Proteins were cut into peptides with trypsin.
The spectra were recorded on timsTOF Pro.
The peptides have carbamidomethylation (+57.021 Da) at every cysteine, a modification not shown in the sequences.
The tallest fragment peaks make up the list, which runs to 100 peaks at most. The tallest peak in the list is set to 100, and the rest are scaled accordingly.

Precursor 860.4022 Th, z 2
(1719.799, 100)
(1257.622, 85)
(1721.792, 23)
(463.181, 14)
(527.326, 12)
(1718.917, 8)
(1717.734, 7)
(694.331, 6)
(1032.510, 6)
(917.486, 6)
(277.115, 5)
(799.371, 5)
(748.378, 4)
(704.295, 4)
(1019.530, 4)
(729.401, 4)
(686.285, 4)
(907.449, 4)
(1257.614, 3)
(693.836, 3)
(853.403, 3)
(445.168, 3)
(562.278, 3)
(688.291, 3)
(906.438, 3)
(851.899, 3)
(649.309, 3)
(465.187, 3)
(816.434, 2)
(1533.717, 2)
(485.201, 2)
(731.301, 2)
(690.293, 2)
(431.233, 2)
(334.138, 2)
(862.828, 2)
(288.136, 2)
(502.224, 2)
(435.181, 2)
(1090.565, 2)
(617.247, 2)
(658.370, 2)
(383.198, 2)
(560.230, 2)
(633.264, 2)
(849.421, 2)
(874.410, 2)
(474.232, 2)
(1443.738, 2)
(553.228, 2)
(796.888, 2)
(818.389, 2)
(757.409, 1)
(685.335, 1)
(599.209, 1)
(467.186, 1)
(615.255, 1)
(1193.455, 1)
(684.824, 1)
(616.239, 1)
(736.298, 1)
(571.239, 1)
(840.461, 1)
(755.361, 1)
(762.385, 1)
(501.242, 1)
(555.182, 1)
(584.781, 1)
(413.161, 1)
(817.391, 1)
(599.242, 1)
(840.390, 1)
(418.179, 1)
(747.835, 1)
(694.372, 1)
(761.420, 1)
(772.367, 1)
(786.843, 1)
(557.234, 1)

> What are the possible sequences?
1) EGFEPGADTSAMPLAAR - 0.99

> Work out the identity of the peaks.
b3 = 334.138, b4-18 = 445.168, b4 = 463.181, y5 = 527.326, b5 = 560.230, b6-18 = 599.242, b6 = 617.247, y6 = 658.370, y14-18(2+) = 684.824, y14-17(2+) = 685.335, b7 = 688.291, y14(2+) = 693.836, y7 = 729.401, y8 = 816.434, precursor-17(2+) = 851.899, y9 = 917.486, y10 = 1032.510, b12 = 1193.455, y13 = 1257.622, y15 = 1533.717, precursor = 1719.799

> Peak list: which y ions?
y5, y6, y7, y8, y9, y10, y13, y14 and y15.

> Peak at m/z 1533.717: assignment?
The ion y15 gives the peak at m/z 1533.717; it corresponds to the last 15 residues (FEPGADTSAMPLAAR), charge 1+.